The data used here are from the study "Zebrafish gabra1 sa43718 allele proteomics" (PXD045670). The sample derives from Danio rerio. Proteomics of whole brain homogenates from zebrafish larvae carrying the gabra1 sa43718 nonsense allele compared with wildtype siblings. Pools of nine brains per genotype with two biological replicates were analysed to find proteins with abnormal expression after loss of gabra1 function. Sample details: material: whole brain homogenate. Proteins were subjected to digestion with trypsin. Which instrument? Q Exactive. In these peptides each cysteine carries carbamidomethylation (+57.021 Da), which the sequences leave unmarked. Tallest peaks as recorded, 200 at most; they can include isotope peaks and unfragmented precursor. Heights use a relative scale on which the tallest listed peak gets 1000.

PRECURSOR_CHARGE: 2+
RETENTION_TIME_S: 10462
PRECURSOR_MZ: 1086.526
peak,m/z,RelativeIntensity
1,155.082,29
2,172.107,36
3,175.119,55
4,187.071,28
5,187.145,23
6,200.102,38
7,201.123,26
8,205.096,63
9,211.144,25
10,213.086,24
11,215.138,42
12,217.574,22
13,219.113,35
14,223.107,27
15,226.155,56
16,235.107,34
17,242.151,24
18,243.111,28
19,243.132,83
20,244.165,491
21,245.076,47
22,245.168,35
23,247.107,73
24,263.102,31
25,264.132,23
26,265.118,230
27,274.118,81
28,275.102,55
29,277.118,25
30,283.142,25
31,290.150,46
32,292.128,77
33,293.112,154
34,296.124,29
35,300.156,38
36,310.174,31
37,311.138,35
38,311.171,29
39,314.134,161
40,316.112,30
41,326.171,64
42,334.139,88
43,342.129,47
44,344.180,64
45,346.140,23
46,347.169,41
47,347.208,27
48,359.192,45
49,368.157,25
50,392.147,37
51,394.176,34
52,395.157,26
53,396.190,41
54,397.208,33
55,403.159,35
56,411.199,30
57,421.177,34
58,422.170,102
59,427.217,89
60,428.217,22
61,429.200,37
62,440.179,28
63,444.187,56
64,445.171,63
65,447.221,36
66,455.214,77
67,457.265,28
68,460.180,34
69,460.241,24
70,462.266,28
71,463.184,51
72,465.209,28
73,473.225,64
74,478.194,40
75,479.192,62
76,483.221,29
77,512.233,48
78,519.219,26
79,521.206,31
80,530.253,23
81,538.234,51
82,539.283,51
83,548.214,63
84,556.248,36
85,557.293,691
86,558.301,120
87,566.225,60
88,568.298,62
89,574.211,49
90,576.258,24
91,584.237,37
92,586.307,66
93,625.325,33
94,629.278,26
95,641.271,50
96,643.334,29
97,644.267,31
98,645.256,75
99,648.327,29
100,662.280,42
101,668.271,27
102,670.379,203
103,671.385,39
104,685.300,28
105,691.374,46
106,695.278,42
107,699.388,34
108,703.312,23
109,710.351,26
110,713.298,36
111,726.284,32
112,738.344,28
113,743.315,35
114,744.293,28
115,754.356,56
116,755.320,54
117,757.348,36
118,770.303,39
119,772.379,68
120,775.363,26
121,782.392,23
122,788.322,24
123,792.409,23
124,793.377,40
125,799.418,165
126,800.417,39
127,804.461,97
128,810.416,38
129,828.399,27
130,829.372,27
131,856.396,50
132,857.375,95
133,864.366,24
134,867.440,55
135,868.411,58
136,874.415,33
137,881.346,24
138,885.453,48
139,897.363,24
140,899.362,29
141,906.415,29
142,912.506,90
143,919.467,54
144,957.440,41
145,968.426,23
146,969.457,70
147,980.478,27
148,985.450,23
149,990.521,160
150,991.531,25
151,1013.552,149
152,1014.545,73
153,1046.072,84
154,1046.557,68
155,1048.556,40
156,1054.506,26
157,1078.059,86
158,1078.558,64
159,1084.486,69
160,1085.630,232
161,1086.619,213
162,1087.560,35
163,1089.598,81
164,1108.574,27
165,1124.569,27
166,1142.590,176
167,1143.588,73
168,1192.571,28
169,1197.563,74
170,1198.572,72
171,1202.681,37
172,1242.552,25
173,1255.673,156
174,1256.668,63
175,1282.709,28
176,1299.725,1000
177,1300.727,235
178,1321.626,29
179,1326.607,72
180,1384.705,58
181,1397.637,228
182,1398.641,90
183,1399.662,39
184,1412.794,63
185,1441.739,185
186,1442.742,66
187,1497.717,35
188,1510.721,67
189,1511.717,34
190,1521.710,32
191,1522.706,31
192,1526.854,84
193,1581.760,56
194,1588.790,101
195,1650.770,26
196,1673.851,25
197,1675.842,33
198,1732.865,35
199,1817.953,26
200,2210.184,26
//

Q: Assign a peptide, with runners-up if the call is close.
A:
1) EYFGSFGEIETIELPTDPK | 0.99

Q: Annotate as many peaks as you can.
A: 226.16 = y2-H2O; 244.17 = y2; 245.17 = y2 M+1; 265.12 = a2; 274.12 = internal FGS-H2O; 275.10 = b2-H2O; 292.13 = internal FGS; 293.11 = b2; 296.12 = internal PTD-H2O; 300.16 = internal GEI; 314.13 = internal PTD; 326.17 = internal IET-H2O; 334.14 = internal FGE; 344.18 = internal IET; 359.19 = y3; 368.16 = internal YFG; 422.17 = b3-H2O; 427.22 = internal LPTD; 428.22 = internal LPTD M+1; 429.20 = internal GEIE; 440.18 = b3; 447.22 = internal FGEI; 457.27 = internal IETI; 460.24 = y4; 473.23 = internal EIET; 479.19 = b4-H2O; 539.28 = y5-H2O; 557.29 = y5; 558.30 = y5 M+1; 566.23 = b5-H2O; 584.24 = b5; 670.38 = y6; 671.39 = y6 M+1; 713.30 = b6-H2O; 770.30 = b7-H2O; 782.39 = y7-NH3; 788.32 = b7; 799.42 = y7; 800.42 = y7 M+1; 899.36 = b8-H2O; 912.51 = y8; 1013.55 = y9; 1124.57 = y10-H2O; 1142.59 = y10; 1143.59 = y10 M+1; 1255.67 = y11; 1256.67 = y11 M+1; 1384.71 = y12; 1441.74 = y13; 1442.74 = y13 M+1; 1588.79 = y14; 1675.84 = y15; 1732.87 = y16
Likely co-fragmented peptide: QAFDEAIAELDTLNEDSYK, 2+, precursor 1086.50. Ions: 200.10 = b2; 310.17 = y2; 347.17 = b3; 397.21 = y3; 512.23 = y4; 662.28 = b6; 755.32 = y6; 775.36 = b7; 969.46 = y8; 1197.56 = y10; 1326.61 = y11; 1397.64 = y12; 1510.72 = y13; 1581.76 = y14